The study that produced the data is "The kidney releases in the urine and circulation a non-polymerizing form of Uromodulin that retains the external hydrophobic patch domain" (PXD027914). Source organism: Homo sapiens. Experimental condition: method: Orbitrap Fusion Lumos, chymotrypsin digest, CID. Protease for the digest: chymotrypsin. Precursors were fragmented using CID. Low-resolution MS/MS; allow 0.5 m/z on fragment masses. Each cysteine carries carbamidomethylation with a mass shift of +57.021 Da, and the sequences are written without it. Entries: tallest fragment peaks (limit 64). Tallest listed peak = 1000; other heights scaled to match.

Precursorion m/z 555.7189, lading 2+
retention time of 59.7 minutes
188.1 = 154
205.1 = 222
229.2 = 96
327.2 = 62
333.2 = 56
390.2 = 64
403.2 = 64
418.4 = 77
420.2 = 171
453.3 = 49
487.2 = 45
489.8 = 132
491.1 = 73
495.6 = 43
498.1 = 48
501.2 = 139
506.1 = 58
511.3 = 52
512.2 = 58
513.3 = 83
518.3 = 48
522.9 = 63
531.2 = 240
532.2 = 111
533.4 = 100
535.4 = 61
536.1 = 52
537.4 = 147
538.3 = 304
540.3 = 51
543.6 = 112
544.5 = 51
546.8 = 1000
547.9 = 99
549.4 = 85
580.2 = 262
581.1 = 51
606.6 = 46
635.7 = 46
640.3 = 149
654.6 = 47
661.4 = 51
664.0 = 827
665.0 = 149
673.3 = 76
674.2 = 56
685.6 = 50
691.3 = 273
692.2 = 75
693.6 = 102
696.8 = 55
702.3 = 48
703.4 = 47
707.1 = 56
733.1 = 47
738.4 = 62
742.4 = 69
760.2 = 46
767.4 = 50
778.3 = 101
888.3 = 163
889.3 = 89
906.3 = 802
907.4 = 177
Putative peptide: WADGTCSQW, confident
PTMs: only the fixed ones; Monoisotopic mass: 1109.4236 Da; Bonds covered: 5 of 8; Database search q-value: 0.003; Protein: IgGFc-binding protein (FCGBP, Q9Y6R7); Taxon: Homo sapiens; Precursor neutral mass: 1109.423 Da; Stretches of unproven order: W1-D3, G4-T5
Peaks accounted for:
188.1 = 154 (y1-NH3)
205.1 = 222 (y1)
229.2 = 96 (?)
327.2 = 62 (?)
333.2 = 56 (y2)
390.2 = 64 (?)
403.2 = 64 (y3-NH3)
418.4 = 77 (?)
420.2 = 171 (y3)
453.3 = 49 (?)
487.2 = 45 (?)
489.8 = 132 (?)
491.1 = 73 (?)
495.6 = 43 (?)
498.1 = 48 (?)
501.2 = 139 (?)
506.1 = 58 (?)
511.3 = 52 (?)
512.2 = 58 (?)
513.3 = 83 (b5-H2O)
518.3 = 48 (?)
522.9 = 63 (?)
531.2 = 240 (b5)
532.2 = 111 (b5 isotope)
533.4 = 100 (?)
535.4 = 61 (?)
536.1 = 52 (?)
537.4 = 147 (?)
538.3 = 304 (?)
540.3 = 51 (?)
543.6 = 112 (?)
544.5 = 51 (?)
546.8 = 1000 (parent-H2O++)
547.9 = 99 (?)
549.4 = 85 (?)
580.2 = 262 (y4)
581.1 = 51 (y4 isotope)
606.6 = 46 (?)
635.7 = 46 (?)
640.3 = 149 (?)
654.6 = 47 (?)
661.4 = 51 (?)
664.0 = 827 (?)
665.0 = 149 (?)
673.3 = 76 (b6-H2O)
674.2 = 56 (?)
685.6 = 50 (?)
691.3 = 273 (b6)
692.2 = 75 (b6 isotope)
693.6 = 102 (?)
696.8 = 55 (?)
702.3 = 48 (?)
703.4 = 47 (?)
707.1 = 56 (?)
733.1 = 47 (?)
738.4 = 62 (y6)
742.4 = 69 (?)
760.2 = 46 (b7-H2O)
767.4 = 50 (?)
778.3 = 101 (b7)
888.3 = 163 (b8-H2O)
889.3 = 89 (?)
906.3 = 802 (b8)
907.4 = 177 (b8 isotope)